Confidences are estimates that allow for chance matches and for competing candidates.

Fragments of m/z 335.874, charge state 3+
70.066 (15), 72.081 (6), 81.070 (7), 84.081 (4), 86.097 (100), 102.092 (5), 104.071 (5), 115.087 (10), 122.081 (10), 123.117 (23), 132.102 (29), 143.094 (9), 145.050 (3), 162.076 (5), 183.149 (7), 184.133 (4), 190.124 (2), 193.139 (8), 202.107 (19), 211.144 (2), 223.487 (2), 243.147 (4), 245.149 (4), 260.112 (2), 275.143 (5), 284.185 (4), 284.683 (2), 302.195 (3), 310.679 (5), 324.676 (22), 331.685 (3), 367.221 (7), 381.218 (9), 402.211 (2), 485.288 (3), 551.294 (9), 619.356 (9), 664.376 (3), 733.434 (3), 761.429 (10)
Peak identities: 132.10 y1 +I, 551.29 b5, 324.68 b6++ +P, 761.43 b7 +I, 381.22 b7++, 733.43 a7, 183.15 PI-CO internal, 211.14 PI internal, 70.07 imm(P), 72.08 imm(V), 84.08 imm(K-NH3), 86.10 imm(L/I)
Best match: KEHGVPILI (prob. 0.85) / none of these (prob. 0.15)
Chemical formula: C47H80N12O12
Bonds covered: 4 of 8
Protein: Golgi-associated PDZ and coiled-coil motif-containing protein (GOPC, Q9HD26)
Precursor neutral mass: 1004.600 Da

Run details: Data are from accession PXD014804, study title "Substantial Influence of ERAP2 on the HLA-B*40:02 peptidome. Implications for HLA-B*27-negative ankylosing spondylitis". Species of origin: Homo sapiens. Experimental condition: strain: HMy2.C1R transfected with HLA-B*40:02; material: B lymphoblastoid cells; extract: HLA class I-bound peptides (W6/32 immunoaffinity, acid elution). A protease was not used on the sample before the peptides were measured. The mass spectrometer used was Q Exactive, with HCD as the fragmentation method.